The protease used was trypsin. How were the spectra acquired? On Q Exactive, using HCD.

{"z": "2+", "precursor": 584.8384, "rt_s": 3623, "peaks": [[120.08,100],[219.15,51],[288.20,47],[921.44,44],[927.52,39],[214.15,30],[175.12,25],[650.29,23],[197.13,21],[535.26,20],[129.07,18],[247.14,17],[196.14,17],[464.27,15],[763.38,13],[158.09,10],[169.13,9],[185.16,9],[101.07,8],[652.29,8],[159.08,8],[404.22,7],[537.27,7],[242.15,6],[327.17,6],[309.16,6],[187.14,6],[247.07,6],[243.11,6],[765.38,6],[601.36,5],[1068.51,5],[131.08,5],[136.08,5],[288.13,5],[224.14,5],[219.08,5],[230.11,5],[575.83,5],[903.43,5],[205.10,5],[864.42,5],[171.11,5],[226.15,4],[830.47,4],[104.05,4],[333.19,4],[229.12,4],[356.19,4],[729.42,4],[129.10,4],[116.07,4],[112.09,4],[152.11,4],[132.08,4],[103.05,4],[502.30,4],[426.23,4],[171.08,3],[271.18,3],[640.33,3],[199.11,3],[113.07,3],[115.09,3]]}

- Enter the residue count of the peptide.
  The peptide has 10 residues.

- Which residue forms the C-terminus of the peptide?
  R (arginine).

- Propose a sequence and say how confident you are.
  QIPTQVVDIR (firm, 99%)

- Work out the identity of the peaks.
  - a1, 101.07
- R-NH3 immonium, 112.09
- y1-NH3, 158.09
- y1, 175.12
- a2, 214.15
- b2-H2O, 224.14
- b2, 242.15
- y2-NH3, 271.18
- y2, 288.20
- internal PTQ-H2O, 309.16
- internal PTQ, 327.17
- internal PTQV, 426.23
- y8^2, 464.27
- y4, 502.30
- precursor-H2O^2, 575.83
- y5, 601.36
- internal PTQVVD, 640.33
- y6, 729.42
- y7, 830.47
- y8, 927.52
Likely interfering peptide: VFGTIDMASAR/2 at m/z 584.29, with b2 247.14, y3 333.19, y4 404.22, y5 535.26, y6 650.29, y7 763.38, y8 864.42, y9 921.44, y10 1068.51